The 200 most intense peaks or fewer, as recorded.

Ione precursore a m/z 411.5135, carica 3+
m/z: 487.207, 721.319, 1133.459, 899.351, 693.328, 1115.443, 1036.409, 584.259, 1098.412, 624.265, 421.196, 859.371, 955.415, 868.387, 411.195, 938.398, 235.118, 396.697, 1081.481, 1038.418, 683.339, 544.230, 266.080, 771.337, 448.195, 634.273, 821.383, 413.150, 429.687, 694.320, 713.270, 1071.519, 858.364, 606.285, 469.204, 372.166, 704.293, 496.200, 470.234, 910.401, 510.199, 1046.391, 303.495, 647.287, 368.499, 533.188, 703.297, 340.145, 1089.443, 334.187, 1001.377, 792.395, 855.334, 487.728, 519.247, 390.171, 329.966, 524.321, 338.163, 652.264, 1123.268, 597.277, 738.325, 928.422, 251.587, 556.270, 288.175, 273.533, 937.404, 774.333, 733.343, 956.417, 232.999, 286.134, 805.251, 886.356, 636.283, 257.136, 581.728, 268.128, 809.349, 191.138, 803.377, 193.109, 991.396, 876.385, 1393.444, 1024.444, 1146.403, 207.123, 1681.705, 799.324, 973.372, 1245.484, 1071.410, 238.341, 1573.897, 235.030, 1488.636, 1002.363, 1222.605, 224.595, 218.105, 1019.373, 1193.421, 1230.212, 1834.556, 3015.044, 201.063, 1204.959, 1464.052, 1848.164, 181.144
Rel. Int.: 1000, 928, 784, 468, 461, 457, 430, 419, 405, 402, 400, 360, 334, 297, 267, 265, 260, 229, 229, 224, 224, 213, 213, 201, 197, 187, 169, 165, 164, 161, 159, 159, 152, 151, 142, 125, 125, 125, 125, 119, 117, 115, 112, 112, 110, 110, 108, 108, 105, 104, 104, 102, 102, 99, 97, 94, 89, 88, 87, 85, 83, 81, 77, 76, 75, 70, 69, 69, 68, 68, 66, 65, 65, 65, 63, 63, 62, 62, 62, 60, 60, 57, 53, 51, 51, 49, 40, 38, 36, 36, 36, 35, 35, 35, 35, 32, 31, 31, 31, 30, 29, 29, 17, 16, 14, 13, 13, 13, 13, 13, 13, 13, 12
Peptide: VPHWYHFSC[Carbamidomethyl], very high, 99%
Mods: carbamidomethylation on C9; Elemental formula: C59H73N15O13S; Calculated monoisotopic mass: 1231.5233 Da; Error: -3.7 ppm; Bond coverage: 7 of 8; Source protein: Poly [ADP-ribose] polymerase 1 (Parp1, P11103); Taxon: Mus musculus; Neutral mass: 1231.519 Da; Order taken from the database: S8-C9
Ion assignments: 1133.459 is y8, 899.351 is y6, 1115.443 is y8-18, 1036.409 is y7, 683.339 is b5, 266.080 is y2, 413.150 is y3, 713.270 is y5, 334.187 is b3

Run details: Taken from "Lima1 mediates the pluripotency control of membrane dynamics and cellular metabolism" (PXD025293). Sample origin: Mus musculus. Conditions of this sample: treatment: proximity-dependent biotinylation of Lima1 interactors; extract: anti-biotin antibody enrichment of biotinylated peptides. The peptides come from proteins digested with trypsin. Mass spectrometer: timsTOF Pro. Peaks come from MaxQuant's processed lists, in which most multiply charged fragments are given as 1+.